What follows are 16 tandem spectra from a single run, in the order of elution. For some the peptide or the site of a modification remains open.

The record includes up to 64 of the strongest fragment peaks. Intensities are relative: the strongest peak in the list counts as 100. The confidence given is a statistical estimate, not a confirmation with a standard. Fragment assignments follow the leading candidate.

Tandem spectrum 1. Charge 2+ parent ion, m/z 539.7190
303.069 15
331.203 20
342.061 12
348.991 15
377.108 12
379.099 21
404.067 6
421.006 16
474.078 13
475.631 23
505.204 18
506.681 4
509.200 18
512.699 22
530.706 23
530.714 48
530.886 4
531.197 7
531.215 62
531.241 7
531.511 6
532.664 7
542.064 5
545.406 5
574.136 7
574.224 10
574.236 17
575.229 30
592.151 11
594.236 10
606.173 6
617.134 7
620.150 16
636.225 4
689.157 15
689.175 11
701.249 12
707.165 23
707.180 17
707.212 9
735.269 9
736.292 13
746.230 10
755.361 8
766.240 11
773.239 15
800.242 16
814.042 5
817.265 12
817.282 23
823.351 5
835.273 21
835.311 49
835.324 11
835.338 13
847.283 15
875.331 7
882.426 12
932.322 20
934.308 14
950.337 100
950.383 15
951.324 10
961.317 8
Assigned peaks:
| m/z | ion |
|---|---|
| 331.203 | y3 |
| 574.224 | y4 |
| 835.311 | y6 |
| 950.337 | y7 |
| 505.204 | b4 |
| 835.273 | b6 |
| 932.322 | b7 |
| 817.282 | y6-H2O |
| 817.265 | b6-H2O |
| 530.714 | p-H2O 2+ |
| 531.197 | p-NH3 2+ |
| 592.151 | int TC[Carbamidomethyl]Y[Phospho]S |
| 531.215 | p-H2O 2+ M+1 |
Top candidate: KDTC[Carbamidomethyl]Y[Phospho]SPK 99%
Chemical formula: C42H68N11O18PS
Precursor mass error: +3.0 ppm
Source protein: CD2-associated protein (CD2AP, Q9Y5K6)
Protein positions: 537-544
Precursor neutral mass: 1077.423 Da
Stretches of unproven order: T3-C4

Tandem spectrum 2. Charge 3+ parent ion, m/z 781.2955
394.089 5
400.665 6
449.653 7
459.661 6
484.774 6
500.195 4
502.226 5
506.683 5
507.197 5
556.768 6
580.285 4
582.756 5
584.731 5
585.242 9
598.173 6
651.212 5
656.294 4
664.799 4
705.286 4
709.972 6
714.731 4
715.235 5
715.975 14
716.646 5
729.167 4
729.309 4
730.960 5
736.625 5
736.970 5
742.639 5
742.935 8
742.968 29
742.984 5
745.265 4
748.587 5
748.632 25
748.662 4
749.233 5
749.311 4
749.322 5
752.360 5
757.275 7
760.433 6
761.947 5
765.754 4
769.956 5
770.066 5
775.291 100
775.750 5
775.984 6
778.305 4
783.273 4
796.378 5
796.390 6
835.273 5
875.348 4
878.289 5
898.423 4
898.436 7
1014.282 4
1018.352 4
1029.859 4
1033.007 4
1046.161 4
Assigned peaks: no assignments
Top candidate: unassigned
Precursor neutral mass: 2340.865 Da

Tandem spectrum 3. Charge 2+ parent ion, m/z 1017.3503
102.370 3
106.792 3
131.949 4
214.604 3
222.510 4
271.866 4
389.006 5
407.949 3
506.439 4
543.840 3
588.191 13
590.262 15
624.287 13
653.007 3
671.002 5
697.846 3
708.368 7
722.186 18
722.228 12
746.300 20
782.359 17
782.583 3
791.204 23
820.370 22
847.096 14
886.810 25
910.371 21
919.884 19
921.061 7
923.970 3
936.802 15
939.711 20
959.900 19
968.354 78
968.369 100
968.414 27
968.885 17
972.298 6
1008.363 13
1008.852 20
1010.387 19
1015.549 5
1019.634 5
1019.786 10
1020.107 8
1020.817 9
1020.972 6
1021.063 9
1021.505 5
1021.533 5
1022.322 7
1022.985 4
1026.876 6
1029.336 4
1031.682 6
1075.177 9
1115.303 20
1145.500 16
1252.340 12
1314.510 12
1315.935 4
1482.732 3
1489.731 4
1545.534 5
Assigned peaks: no assignments
Top candidate: not identified
Precursor neutral mass: 2032.686 Da

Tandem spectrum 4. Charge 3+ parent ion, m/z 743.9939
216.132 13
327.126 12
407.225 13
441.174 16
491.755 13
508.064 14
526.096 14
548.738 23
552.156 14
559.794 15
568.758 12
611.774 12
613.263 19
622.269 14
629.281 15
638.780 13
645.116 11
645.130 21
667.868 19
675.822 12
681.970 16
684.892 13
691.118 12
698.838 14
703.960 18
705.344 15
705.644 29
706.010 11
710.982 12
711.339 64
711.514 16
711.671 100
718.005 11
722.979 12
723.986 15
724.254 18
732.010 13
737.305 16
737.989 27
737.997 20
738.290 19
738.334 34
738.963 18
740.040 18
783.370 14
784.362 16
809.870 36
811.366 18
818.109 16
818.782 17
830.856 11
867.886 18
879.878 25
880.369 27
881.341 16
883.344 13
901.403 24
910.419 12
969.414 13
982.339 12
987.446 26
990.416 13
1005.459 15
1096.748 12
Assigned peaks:
| m/z | ion |
|---|---|
| 881.341 | y9 |
| 441.174 | y9 2+ |
| 548.738 | y11 2+ |
| 622.269 | y12 2+ |
| 830.856 | y17 2+ |
| 681.970 | y21 3+ |
| 987.446 | b11 |
| 809.870 | b17 2+ |
| 216.132 | y2-H2O |
| 629.281 | y7-H3PO4 |
| 783.370 | y9-H3PO4 |
| 613.263 | y12-H2O 2+ |
| 738.334 | y16-H3PO4 2+ |
| 327.126 | b4-H2O |
| 901.403 | b20-H3PO4 2+ |
| 990.416 | b21-NH3 2+ |
| 711.339 | p-H3PO4 3+ |
| 737.989 | p-H2O 3+ |
| 711.671 | p-H3PO4 3+ M+1 |
Top candidate: DAASKPSGEGSFSKPGDGGS[Phospho]PSK 65%; or DAASKPSGEGSFSKPGDGGSPS[Phospho]K 20%
Localization is not certain.
Source protein: Insulin receptor substrate 4 (IRS4, O14654)
Protein positions: 853-875
Precursor neutral mass: 2228.960 Da

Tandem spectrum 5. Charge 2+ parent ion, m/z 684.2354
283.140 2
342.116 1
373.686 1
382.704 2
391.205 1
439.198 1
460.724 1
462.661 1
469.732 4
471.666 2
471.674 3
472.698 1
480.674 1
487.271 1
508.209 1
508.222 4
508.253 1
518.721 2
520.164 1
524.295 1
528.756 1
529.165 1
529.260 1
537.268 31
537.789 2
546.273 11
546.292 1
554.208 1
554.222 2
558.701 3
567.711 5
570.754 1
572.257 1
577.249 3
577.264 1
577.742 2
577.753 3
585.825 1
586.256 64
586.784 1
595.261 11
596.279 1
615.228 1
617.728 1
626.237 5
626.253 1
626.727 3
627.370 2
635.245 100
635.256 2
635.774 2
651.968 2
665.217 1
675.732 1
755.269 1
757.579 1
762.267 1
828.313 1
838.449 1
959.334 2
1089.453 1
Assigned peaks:
| m/z | ion |
|---|---|
| 342.116 | y2 |
| 665.217 | y4 |
| 762.267 | y5 |
| 529.165 | y7 2+ |
| 439.198 | b3 |
| 959.334 | y7-H3PO4 |
| 520.164 | y7-H2O 2+ |
| 508.222 | b4-H3PO4 |
| 283.140 | a2 |
| 635.245 | p-H3PO4 2+ |
Top candidate: YFQS[Phospho]PS[Phospho]RS[Phospho]R 45%
Precursor neutral mass: 1366.456 Da

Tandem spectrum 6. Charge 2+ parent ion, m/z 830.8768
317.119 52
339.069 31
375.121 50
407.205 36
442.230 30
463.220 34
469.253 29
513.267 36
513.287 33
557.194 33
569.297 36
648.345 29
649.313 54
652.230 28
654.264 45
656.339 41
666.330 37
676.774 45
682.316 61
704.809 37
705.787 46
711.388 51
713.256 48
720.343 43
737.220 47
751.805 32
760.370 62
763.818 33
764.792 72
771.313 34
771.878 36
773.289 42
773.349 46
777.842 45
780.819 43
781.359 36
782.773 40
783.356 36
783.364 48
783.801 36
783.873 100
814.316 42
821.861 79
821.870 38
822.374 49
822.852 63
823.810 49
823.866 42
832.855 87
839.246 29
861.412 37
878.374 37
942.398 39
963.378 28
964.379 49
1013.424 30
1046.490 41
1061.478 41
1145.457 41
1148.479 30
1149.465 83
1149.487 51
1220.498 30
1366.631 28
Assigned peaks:
| m/z | ion |
|---|---|
| 463.220 | y5 |
| 1148.479 | y12 |
| 442.230 | b5 |
| 513.267 | b6 |
| 942.398 | b9 |
| 1013.424 | b10 |
| 1366.631 | y16-H3PO4 |
| 773.349 | y17-H2O 2+ |
| 821.861 | p-H2O 2+ |
Top candidate: PVSSAAS[Phospho]VYAGAGGSGSR 20%; or PVSSAASVY[Phospho]AGAGGSGSR 10%
Localization is not certain.
Precursor neutral mass: 1659.739 Da

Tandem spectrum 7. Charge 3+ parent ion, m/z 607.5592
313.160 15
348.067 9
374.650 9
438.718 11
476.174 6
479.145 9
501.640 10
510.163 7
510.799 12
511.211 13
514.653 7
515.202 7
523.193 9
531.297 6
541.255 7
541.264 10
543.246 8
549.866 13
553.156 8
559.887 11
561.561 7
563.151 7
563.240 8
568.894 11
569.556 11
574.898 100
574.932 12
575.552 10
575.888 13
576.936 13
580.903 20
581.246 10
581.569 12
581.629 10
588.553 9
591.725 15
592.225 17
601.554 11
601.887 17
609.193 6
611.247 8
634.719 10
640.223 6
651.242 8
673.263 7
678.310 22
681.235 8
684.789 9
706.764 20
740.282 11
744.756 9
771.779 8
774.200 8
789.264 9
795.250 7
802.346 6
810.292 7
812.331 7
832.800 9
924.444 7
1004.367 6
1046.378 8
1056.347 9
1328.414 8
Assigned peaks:
| m/z | ion |
|---|---|
| 802.346 | y5 |
| 523.193 | y6 2+ |
| 591.725 | y7 2+ |
| 789.264 | y10 2+ |
| 510.163 | b7 2+ |
| 740.282 | y10-H3PO4 2+ |
| 313.160 | b3-H3PO4 |
| 541.255 | b5-H3PO4 |
| 678.310 | b6-H3PO4 |
| 574.898 | p-H3PO4 3+ |
| 601.554 | p-H2O 3+ |
| 601.887 | p-NH3 3+ |
| 609.193 | int PMHY[Phospho] |
| 592.225 | y7 2+ M+1 |
Top candidate: SRS[Phospho]PMHY[Phospho]MY[Phospho]RPR 75%
Precursor neutral mass: 1819.656 Da

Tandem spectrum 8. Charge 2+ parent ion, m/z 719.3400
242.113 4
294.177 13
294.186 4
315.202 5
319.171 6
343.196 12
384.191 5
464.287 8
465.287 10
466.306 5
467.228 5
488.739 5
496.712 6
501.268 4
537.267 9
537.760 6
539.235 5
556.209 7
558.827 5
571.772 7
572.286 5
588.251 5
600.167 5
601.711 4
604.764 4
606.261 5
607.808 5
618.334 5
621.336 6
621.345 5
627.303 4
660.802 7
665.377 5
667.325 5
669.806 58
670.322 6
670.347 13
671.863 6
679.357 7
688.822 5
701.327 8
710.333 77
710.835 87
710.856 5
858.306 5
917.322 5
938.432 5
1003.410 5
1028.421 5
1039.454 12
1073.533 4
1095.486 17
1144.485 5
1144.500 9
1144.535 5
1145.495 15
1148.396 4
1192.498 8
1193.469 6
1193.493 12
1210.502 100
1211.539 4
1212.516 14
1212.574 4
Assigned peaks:
| m/z | ion |
|---|---|
| 294.177 | y2 |
| 464.287 | y4 |
| 1095.486 | y9 |
| 1210.502 | y10 |
| 669.806 | y11 2+ |
| 343.196 | b3 |
| 501.268 | b5 |
| 1144.485 | b10 |
| 539.235 | y9-H2O 2+ |
| 1192.498 | y10-H2O |
| 1193.469 | y10-NH3 |
| 660.802 | y11-H2O 2+ |
| 315.202 | a3 |
| 670.347 | p-H3PO4 2+ |
| 710.333 | p-H2O 2+ |
| 710.835 | p-NH3 2+ |
Top candidate: VKN[Deamidated]GTTY[Phospho]EGIFK 30%
Precursor neutral mass: 1436.665 Da

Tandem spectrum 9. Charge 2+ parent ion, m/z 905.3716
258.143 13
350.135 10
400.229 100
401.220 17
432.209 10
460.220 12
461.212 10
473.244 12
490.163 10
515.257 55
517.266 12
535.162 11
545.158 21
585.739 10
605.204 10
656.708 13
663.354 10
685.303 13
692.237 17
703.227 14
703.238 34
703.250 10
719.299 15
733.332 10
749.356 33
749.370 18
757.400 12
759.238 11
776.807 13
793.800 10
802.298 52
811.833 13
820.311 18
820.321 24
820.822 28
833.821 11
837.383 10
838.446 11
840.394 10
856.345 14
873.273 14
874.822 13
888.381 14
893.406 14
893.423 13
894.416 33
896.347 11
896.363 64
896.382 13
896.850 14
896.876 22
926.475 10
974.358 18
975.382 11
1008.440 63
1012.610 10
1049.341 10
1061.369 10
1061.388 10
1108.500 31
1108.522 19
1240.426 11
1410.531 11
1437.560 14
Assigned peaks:
| m/z | ion |
|---|---|
| 400.229 | y3 |
| 515.257 | y4 |
| 749.356 | y6 |
| 893.406 | y8 |
| 1008.440 | y9 |
| 1437.560 | y12 |
| 719.299 | y12 2+ |
| 776.807 | y13 2+ |
| 820.321 | y14 2+ |
| 258.143 | b3 |
| 703.238 | b6 |
| 802.298 | b7 |
| 974.358 | b9 |
| 1061.388 | b10 |
| 1410.531 | b13 |
| 896.363 | p-H2O 2+ |
| 896.850 | p-NH3 2+ |
| 350.135 | int SFD |
| 820.822 | y14 2+ M+1 |
Top candidate: GISDSY[Phospho]VDGSSFDPQR 98%
Chemical formula: C73H109N20O32P
Precursor mass error: +1.8 ppm
Source protein: Serine/arginine repetitive matrix protein 2 (SRRM2, Q9UQ35)
Protein positions: 140-155
Precursor neutral mass: 1808.729 Da
Stretches of unproven order: G1-I2, S5-Y6, S11-F12, P14-R16

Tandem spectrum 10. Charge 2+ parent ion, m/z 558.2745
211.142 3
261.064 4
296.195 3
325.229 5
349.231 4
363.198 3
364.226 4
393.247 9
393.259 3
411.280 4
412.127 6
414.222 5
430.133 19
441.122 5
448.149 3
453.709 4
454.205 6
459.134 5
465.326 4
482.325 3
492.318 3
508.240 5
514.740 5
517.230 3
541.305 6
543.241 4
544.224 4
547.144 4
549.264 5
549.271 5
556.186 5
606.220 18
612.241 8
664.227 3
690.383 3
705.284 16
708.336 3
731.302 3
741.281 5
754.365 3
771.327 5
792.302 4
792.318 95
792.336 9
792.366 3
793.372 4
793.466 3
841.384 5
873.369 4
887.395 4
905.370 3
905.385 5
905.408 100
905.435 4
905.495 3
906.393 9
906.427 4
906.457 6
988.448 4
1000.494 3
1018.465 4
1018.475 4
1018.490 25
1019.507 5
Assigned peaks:
| m/z | ion |
|---|---|
| 606.220 | y4 |
| 705.284 | y5 |
| 792.318 | y6 |
| 905.408 | y7 |
| 1018.490 | y8 |
| 211.142 | b2 |
| 887.395 | y7-H2O |
| 1000.494 | y8-H2O |
| 393.247 | b4-H2O |
| 492.318 | b5-H2O |
| 549.271 | p-H2O 2+ |
Top candidate: PLISVY[Phospho]SEK 99%
Chemical formula: C48H79N10O18P
Precursor mass error: +3.0 ppm
Source protein: Large ribosomal subunit protein uL4 (RPL4, P36578)
Protein positions: 6-14
Precursor neutral mass: 1114.534 Da
Stretches of unproven order: Y6-K9

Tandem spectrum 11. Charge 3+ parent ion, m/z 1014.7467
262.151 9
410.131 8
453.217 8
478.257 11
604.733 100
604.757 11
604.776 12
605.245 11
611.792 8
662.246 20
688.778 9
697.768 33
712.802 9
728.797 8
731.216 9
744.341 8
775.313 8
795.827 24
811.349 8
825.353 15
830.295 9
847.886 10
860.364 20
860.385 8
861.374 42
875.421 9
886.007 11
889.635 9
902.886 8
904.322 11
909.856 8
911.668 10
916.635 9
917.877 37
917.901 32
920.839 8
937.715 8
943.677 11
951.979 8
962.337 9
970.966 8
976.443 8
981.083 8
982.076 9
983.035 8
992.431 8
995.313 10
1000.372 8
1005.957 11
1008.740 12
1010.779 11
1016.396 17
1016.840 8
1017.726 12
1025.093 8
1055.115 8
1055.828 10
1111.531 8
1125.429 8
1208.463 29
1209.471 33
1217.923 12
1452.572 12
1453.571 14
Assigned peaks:
| m/z | ion |
|---|---|
| 262.151 | y2 |
| 1208.463 | y9 |
| 604.733 | y9 2+ |
| 662.246 | y10 2+ |
| 697.768 | y11 2+ |
| 795.827 | y13 2+ |
| 453.217 | b4 |
| 744.341 | b6 |
| 604.757 | b10 2+ |
| 1452.572 | b12 |
| 775.313 | b13 2+ |
| 860.364 | b15 2+ |
| 917.877 | b16 2+ |
| 1209.471 | b20 2+ |
| 982.076 | p-H3PO4 3+ |
| 1008.740 | p-H2O 3+ |
| 1453.571 | b12 M+1 |
Top candidate: AYFAQYHDPDDEPVADPY[Phospho]DQSFESR 85%
Chemical formula: C132H177N32O50P
Precursor mass error: +5.1 ppm
Source protein: Mitogen-activated protein kinase 14 (MAPK14, Q16539)
Protein positions: 306-330
Precursor neutral mass: 3041.218 Da
Stretches of unproven order: A1-A4, Q5-Y6, H7-D10, D11-E12, P17-Q20, S21-E23, S24-R25

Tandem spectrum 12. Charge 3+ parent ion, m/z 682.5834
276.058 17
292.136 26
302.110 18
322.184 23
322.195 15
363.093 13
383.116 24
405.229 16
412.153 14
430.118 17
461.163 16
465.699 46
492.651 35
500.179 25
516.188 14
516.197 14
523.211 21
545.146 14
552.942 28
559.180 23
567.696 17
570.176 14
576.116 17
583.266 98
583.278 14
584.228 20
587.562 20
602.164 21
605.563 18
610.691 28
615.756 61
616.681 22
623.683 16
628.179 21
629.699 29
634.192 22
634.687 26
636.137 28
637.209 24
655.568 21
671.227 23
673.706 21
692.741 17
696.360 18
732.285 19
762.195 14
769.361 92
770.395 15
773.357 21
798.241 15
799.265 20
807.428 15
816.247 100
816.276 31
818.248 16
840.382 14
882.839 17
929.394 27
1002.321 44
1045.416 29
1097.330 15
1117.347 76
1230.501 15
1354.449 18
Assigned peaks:
| m/z | ion |
|---|---|
| 322.184 | y2 |
| 583.266 | y4 |
| 292.136 | y4 2+ |
| 769.361 | y6 |
| 929.394 | y7 |
| 1230.501 | y9 |
| 615.756 | y9 2+ |
| 516.197 | b5 |
| 816.247 | b7 |
| 1002.321 | b8 |
| 1117.347 | b9 |
| 405.229 | y3-H2O |
| 798.241 | b7-H2O |
| 363.093 | int DC[Carbamidomethyl]S |
| 545.146 | int Y[Phospho]WD |
| 602.164 | int GY[Phospho]WD |
Top candidate: PSSDEGY[Phospho]WDC[Carbamidomethyl]SVC[Carbamidomethyl]TFR 80%
Precursor neutral mass: 2044.728 Da

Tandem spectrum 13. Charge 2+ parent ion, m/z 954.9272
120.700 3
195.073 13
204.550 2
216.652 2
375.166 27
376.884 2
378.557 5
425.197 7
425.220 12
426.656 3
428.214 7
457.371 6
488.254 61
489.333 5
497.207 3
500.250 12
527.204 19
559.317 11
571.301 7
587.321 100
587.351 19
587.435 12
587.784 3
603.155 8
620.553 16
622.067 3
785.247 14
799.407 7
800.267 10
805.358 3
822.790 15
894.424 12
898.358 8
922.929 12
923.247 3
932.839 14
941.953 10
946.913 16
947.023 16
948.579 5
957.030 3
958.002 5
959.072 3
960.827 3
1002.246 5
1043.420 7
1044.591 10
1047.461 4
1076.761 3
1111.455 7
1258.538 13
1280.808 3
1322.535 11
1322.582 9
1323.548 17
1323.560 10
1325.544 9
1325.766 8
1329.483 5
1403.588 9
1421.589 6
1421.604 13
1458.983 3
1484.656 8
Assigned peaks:
| m/z | ion |
|---|---|
| 425.197 | y3 |
| 1322.535 | y10 |
| 1421.604 | y11 |
| 375.166 | b3 |
| 488.254 | b4 |
| 587.321 | b5 |
| 799.407 | b7 |
| 1484.656 | b12 |
| 425.220 | y7-H2O 2+ |
| 1258.538 | y10-CH4SO |
| 1403.588 | y11-H2O |
| 195.073 | b2-NH3 |
| 922.929 | p-CH4SO 2+ |
| 603.155 | int PDY[Phospho]M[Oxidation] |
| 1323.548 | y10 M+1 |
Top candidate: PNYIVPDY[Phospho]M[Oxidation]PVVYDK 35%
Precursor neutral mass: 1907.840 Da

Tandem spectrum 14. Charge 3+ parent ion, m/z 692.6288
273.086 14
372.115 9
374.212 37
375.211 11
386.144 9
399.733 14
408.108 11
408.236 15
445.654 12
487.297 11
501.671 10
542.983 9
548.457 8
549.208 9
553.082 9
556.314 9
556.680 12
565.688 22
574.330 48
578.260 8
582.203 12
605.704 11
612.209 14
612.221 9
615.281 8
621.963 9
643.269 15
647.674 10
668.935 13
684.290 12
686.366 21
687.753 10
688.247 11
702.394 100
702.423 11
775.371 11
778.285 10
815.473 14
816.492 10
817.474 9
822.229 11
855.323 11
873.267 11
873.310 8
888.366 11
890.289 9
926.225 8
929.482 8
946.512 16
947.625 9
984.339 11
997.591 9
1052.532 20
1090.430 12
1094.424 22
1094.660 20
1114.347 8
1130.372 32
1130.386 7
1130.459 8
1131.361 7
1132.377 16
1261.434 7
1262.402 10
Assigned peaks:
| m/z | ion |
|---|---|
| 374.212 | y3 |
| 487.297 | y4 |
| 574.330 | y5 |
| 702.394 | y6 |
| 815.473 | y7 |
| 408.236 | y7 2+ |
| 946.512 | y8 |
| 873.267 | b6 |
| 1130.372 | b8 |
| 556.314 | y5-H2O |
| 399.733 | y7-NH3 2+ |
| 929.482 | y8-NH3 |
| 612.221 | b5-H2O |
Top candidate: QEQEDY[Phospho]QEMLQSLAQR 90%
Chemical formula: C82H131N24O35PS
Precursor mass error: -1.0 ppm
Source protein: Regulator of nonsense transcripts 2 (UPF2, Q9HAU5)
Protein positions: 1223-1238
Precursor neutral mass: 2074.865 Da
Stretches of unproven order: Q1-Y6, Q7-E8, A14-R16

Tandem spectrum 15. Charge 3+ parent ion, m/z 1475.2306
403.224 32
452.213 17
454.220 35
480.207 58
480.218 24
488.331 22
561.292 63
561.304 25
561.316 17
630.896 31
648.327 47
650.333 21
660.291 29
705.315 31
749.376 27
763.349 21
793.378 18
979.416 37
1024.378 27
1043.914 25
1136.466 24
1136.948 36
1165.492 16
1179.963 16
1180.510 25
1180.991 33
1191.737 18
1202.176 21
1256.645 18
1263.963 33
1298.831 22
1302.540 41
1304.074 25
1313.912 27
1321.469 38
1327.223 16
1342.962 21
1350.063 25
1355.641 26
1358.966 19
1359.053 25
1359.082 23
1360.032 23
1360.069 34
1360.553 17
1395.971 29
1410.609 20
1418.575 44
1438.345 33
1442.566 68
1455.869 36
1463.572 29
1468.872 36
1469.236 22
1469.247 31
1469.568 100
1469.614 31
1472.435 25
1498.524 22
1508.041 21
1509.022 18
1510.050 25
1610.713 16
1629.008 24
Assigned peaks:
| m/z | ion |
|---|---|
| 403.224 | y3 |
| 561.304 | y5 |
| 648.327 | y6 |
| 749.376 | y7 |
| 1165.492 | y11 |
| 705.315 | y13 2+ |
| 480.207 | b4 |
| 979.416 | b8 |
| 1350.063 | y26-H3PO4 2+ |
| 660.291 | b6-H2O |
| 452.213 | a4 |
| 1468.872 | p-H2O 3+ |
| 1469.236 | p-NH3 3+ |
| 1469.568 | p-NH3 3+ M+1 |
Top candidate: TQSYPTDWSDDESNNPFSSTDAN[Deamidated]GDS[Phospho]NPFDDDATSGTEVR picked at isotope +1 30%; or TQSYPTDWSDDESNNPFSSTDANGDS[Phospho]N[Deamidated]PFDDDATSGTEVR picked at isotope +1 10%; or TQSYPTDWSDDESNN[Deamidated]PFSSTDANGDS[Phospho]NPFDDDATSGTEVR picked at isotope +1 10%; or TQSYPTDWSDDESN[Deamidated]NPFSSTDANGDS[Phospho]NPFDDDATSGTEVR picked at isotope +1 5%
Precursor neutral mass: 4422.670 Da (M+1 peak)

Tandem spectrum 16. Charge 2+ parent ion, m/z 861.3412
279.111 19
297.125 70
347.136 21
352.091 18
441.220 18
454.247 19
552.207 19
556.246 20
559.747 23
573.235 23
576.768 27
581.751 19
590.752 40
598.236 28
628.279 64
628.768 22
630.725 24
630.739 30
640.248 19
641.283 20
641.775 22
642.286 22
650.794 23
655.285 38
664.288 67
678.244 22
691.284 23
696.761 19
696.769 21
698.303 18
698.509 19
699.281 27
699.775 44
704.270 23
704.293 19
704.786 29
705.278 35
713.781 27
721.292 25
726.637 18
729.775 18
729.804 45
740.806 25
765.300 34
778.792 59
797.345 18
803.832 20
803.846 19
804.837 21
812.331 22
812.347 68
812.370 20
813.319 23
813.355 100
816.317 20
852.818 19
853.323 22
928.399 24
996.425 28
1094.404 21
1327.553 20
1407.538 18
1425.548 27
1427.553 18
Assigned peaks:
| m/z | ion |
|---|---|
| 297.125 | y2 |
| 628.279 | y5 |
| 441.220 | b4 |
| 556.246 | b5 |
| 813.355 | b7 |
| 1094.404 | b9 |
| 1425.548 | b12 |
| 778.792 | b13 2+ |
| 996.425 | b9-H3PO4 |
| 590.752 | b11-H3PO4 2+ |
| 630.739 | b11-H2O 2+ |
| 1327.553 | b12-H3PO4 |
| 1407.538 | b12-H2O |
| 664.288 | b12-H3PO4 2+ |
| 704.270 | b12-H2O 2+ |
| 729.804 | b13-H3PO4 2+ |
| 812.347 | p-H3PO4 2+ |
| 852.818 | p-NH3 2+ |
| 352.091 | int S[Phospho]PS |
| 853.323 | p-NH3 2+ M+1 |
Top candidate: FGHVDQENS[Phospho]PSFMF 99%
Chemical formula: C74H101N18O26PS
Precursor mass error: +5.0 ppm
Source protein: E3 SUMO-protein ligase RanBP2 (RANBP2, P49792)
Protein positions: 1861-1874
Precursor neutral mass: 1720.668 Da
Stretches of unproven order: F1-V4, Q6-E7, N8-S9, P10-F12

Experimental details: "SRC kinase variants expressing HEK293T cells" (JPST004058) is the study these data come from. Sample origin: Homo sapiens. Digestion was done with trypsin.